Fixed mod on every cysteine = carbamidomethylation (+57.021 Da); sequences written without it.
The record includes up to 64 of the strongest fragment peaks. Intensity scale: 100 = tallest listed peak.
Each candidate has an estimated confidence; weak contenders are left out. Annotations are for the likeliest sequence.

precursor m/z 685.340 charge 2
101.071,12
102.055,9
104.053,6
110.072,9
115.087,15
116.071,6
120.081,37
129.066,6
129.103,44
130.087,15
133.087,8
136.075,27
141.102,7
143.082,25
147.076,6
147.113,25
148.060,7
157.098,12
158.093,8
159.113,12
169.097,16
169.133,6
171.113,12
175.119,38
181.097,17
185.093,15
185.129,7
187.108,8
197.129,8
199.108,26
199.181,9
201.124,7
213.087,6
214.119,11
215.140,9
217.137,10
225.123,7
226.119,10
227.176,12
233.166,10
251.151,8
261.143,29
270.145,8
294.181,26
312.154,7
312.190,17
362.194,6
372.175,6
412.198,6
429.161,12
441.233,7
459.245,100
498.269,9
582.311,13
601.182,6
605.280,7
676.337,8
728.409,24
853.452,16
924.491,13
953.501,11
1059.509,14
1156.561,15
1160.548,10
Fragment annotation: y(1) = 147.113, y(6) = 728.409, y(9) = 1059.509, y(10) = 1156.561, b(2) = 143.082, b(3) = 214.119, y(1)-H2O = 129.103, y(1)-NH3 = 130.087, a(2) = 115.087, parent-H2O²⁺ = 676.337, Imm-Q = 101.071, Imm-E = 102.055
Ranked matches: {"AAAPSEDPWQAVK": "very likely"}
Molecular formula: C61H92N16O20; Cleavages seen: 5 of 12; Source protein: Histone-lysine N-methyltransferase, H3 lysine-36 specific (NSD1, Q96L73); Residues: 2519-2531; Protein's organism: Homo sapiens; Order not shown by the fragments: S5-D7, P8-V12

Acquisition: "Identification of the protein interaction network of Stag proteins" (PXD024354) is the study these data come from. In terms of species, the sample is from Homo sapiens. Experimental condition: strain: HCT116 RAD21-mAID-mClover OsTIR1; material: chromatin-bound protein immunoprecipitate. The proteins were cleaved with trypsin. Spectra were acquired on Q Exactive. Multiply charged fragments may be listed at their singly charged m/z, since the data were charge-deconvoluted.